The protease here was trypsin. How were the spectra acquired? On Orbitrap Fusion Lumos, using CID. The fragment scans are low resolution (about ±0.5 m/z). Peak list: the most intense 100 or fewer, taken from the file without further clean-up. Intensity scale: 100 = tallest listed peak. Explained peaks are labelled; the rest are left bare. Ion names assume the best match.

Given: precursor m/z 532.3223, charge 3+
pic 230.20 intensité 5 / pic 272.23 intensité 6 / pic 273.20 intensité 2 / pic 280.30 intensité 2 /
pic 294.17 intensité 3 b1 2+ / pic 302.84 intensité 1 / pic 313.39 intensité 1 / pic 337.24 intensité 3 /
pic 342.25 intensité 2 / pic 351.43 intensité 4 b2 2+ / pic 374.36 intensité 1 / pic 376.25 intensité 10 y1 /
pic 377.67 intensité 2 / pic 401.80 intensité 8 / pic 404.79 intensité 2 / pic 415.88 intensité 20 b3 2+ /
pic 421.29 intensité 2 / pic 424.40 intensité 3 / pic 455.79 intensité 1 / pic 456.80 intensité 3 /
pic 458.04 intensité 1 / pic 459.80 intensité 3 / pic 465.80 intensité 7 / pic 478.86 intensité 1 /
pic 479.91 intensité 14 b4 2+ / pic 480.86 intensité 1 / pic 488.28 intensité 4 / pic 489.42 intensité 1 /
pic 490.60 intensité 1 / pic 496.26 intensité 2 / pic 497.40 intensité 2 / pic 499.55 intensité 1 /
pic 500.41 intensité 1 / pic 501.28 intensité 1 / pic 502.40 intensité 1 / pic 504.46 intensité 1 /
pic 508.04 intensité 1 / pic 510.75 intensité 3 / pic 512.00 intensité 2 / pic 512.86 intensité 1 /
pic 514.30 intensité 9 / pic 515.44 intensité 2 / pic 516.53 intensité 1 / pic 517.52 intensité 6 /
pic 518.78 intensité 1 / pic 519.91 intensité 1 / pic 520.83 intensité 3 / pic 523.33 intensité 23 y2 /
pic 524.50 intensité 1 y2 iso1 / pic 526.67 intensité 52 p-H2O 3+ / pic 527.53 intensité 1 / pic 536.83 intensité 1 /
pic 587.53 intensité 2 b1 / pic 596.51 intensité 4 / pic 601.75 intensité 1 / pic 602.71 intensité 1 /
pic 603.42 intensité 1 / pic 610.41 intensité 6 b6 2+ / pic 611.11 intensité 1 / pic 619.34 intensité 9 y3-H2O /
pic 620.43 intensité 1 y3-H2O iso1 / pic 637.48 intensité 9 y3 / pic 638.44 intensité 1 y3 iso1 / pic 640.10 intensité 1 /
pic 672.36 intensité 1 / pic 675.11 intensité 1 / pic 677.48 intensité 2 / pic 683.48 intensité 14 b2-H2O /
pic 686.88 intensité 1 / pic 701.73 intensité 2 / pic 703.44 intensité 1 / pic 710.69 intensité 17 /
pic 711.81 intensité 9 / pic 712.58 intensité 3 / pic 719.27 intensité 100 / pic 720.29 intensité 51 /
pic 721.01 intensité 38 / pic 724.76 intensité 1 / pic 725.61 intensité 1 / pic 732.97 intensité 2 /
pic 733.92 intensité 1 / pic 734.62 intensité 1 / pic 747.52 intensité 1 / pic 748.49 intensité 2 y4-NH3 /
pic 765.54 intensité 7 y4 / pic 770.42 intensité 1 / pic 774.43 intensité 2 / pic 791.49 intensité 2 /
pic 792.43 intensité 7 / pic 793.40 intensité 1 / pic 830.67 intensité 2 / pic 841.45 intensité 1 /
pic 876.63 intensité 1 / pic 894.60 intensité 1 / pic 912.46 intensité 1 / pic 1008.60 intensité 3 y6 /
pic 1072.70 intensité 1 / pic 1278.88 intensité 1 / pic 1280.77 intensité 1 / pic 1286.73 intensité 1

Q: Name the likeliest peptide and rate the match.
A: {"[TMT6plex]-K[TMT6plex]NEQNFK[TMT6plex]": 0.99}